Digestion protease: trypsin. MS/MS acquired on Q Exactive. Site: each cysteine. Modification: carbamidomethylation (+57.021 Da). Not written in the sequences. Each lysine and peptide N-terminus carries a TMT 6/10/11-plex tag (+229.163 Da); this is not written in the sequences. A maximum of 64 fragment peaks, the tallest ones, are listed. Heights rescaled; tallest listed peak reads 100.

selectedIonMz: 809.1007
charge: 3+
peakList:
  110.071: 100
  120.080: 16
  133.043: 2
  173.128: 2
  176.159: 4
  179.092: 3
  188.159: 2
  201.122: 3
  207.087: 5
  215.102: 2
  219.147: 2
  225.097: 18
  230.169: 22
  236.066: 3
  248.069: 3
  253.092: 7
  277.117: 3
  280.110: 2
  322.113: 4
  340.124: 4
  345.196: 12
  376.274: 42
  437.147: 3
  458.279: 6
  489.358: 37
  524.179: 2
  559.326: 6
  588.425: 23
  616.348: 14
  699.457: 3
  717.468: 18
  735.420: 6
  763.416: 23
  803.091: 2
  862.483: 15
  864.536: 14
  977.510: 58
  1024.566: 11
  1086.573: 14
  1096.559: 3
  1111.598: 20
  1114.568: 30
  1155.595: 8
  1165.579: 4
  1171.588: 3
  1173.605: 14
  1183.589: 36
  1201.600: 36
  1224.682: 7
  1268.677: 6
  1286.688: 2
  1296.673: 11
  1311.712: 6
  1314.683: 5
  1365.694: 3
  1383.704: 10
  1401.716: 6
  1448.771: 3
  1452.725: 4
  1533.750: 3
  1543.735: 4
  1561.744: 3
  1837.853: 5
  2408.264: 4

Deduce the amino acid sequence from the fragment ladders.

Neutral mass 2424.280 Da (precursor m/z 809.1007, 3+).

y series, C-terminal end first, starting from the mass of water plus a proton (19.018):
y1 376.274: +357.256 = K(+229.16)
y2 489.358: +113.084 = L/I
y3 588.425: +99.067 = V
y4 717.468: +129.043 = E
y5 864.536: +147.068 = F
y6 1024.566: +160.030 = C(+57.02)
y7 1111.598: +87.032 = S
y8 1224.682: +113.084 = L/I
y9 1311.712: +87.030 = S
y10 1448.771: +137.059 = H
From the last y ion up to MH+: 976.52 = a stretch of undetermined residues

b series read N-terminus first; origin at a proton (1.007):
b1 345.196: +344.189 = D with the terminal +229.16
b2 458.279: +113.083 = L/I
b3 559.326: +101.047 = T
b4 616.348: +57.022 = G
b5 763.416: +147.068 = F
b6 862.483: +99.067 = V
b7 977.510: +115.027 = D
b8 1114.568: +137.058 = H
b9 1201.600: +87.032 = S
b10 1314.683: +113.083 = L/I
b11 1401.716: +87.033 = S
b12 1561.744: +160.028 = C(+57.02)
b14 1837.853: +276.109 = possibly E + F
Step from the final b ion to the whole peptide (MH+ - H2O): 569.42 = a stretch of undetermined residues

The peptide comes out as DLTGFVDHSLSCFEVLK, calculated mass 2424.276 Da. The masses do not tell L from I, so that choice is not read from the ladders.

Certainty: 99%
Identified fragments: y1 (376.274), y2 (489.358), y3 (588.425), y4 (717.468), y5 (864.536), y6 (1024.566), y7 (1111.598), y8 (1224.682), y9 (1311.712), y10 (1448.771), b1 (345.196), b2 (458.279), b3 (559.326), b4 (616.348), b5 (763.416), b6 (862.483), b7 (977.510), b8 (1114.568), b9 (1201.600), b10 (1314.683), b11 (1401.716), b12 (1561.744), b14 (1837.853), y4-H2O (699.457), b8-H2O (1096.559), b9-H2O (1183.589), b10-H2O (1296.673), b11-H2O (1383.704), b12-H2O (1543.735), a5 (735.420), a8 (1086.573), a9 (1173.605), a10 (1286.688), a12 (1533.750), p-H2O 3+ (803.091), int. SL-CO (173.128), int. SL (201.122), int. HS-H2O (207.087), int. VD (215.102), int. HS (225.097), int. SC (248.069), int. DH (253.092), int. FE (277.117), int. DHS-H2O (322.113), int. DHS (340.124), int. CFE (437.147), int. SCFE (524.179), imm. H (110.071), imm. F (120.080), imm. C(cam) (133.043), cleaved tag (230.169)